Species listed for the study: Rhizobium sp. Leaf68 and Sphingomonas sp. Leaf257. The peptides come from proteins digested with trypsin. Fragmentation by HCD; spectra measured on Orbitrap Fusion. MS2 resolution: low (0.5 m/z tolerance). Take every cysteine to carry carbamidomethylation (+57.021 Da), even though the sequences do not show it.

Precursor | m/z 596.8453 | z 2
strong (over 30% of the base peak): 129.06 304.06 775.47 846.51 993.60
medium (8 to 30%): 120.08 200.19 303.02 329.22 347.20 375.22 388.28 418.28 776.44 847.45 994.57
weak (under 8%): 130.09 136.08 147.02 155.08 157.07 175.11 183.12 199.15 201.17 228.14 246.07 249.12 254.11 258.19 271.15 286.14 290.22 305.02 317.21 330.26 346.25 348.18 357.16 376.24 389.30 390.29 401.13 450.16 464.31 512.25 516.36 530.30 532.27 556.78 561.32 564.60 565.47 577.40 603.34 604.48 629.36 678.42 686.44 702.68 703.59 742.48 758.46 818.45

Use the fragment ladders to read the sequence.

The precursor, m/z 596.8453 with charge state 2+, has neutral mass 1191.676 Da.

Start at 19.018 (water plus a proton) and follow the y series from the C-terminus:
y1 175.11: +156.09 = R
y3 317.21: +142.10 = maybe A + A
y4 464.31: +147.10 = F
y5 577.40: +113.09 = L/I
y6 678.42: +101.02 = T
y7 775.47: +97.05 = P
y8 846.51: +71.04 = A
y9 993.60: +147.09 = F
Difference between MH+ and the last y ion: 199.08 = a gap that could be A + K/Q

In the b series, reading runs from the N-terminus and begins at a proton (1.007):
b2 200.19: +199.18 = a gap that could be A + K/Q
b3 347.20: +147.01 = F
b4 418.28: +71.08 = A

From these steps alone: [gap 199.18]FAPTLF[gap 142.10]R. Any L could be I.

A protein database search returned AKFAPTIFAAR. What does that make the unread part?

Gap 199.18 -> AK (199.132)
Gap 142.10 -> AA (142.074)
Whole peptide: calculated 1191.676 Da, measured 1191.676.

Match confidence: firm, 99%
Labelled peaks: 120.08 is imm. F, 175.11 is y1+, 183.12 is b2-NH3+, 200.19 is b2+, 228.14 is y2-H2O+, 317.21 is y3+, 329.22 is b3-H2O+, 347.20 is b3+, 388.28 is y7++, 390.29 is a4+, 418.28 is b4+, 464.31 is y4+, 561.32 is y10++, 577.40 is y5+, 678.42 is y6+, 758.46 is y7-NH3+, 775.47 is y7+, 776.44 is y7+ 13C, 846.51 is y8+, 847.45 is y8+ 13C, 993.60 is y9+, 994.57 is y9+ 13C